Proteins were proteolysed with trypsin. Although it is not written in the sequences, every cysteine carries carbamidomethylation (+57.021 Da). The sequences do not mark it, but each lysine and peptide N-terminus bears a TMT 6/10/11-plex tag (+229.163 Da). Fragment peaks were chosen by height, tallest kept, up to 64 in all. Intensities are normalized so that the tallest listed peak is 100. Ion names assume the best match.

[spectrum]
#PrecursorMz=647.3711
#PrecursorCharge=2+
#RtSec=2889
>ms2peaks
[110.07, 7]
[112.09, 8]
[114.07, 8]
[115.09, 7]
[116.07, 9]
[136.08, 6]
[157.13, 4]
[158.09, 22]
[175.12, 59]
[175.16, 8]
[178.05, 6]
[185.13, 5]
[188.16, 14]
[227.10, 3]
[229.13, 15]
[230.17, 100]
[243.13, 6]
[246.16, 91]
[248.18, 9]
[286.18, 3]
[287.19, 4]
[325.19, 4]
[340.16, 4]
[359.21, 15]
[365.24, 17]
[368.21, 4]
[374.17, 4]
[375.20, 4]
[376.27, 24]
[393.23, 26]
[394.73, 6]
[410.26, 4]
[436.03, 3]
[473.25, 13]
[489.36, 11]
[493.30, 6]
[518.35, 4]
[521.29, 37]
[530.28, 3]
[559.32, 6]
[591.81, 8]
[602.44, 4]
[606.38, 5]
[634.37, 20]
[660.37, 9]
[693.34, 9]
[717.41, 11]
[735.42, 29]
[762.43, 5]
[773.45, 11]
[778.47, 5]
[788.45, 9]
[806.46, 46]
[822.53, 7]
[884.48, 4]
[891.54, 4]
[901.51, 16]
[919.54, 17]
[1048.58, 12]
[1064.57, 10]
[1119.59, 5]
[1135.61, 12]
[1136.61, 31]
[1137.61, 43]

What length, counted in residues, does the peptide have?
9 residues in total.

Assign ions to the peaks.
112.09 R-NH3 immonium; 136.08 Y immonium; 157.13 internal-AL-CO; 158.09 y1-NH3; 175.12 y1; 185.13 internal-AL; 229.13 y2-NH3; 230.17 tag ion; 243.13 internal-LE; 246.16 y2; 286.18 internal-LTA; 365.24 a1; 375.20 y3; 393.23 b1; 493.30 a2; 521.29 b2; 559.32 y5; 606.38 a3; 634.37 b3; 660.37 y6; 717.41 b4-H2O; 735.42 b4; 773.45 y7; 778.47 a5; 788.45 b5-H2O; 806.46 b5; 884.48 y8-NH3; 901.51 y8; 919.54 b6; 1048.58 b7

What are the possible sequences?
YQLTALEAR, 99%
Likely also present: GADGYLLK (2+), giving 376.27 y1; 473.25 b3; 489.36 y2; 530.28 b4; 602.44 y3; 693.34 b5; 822.53 y5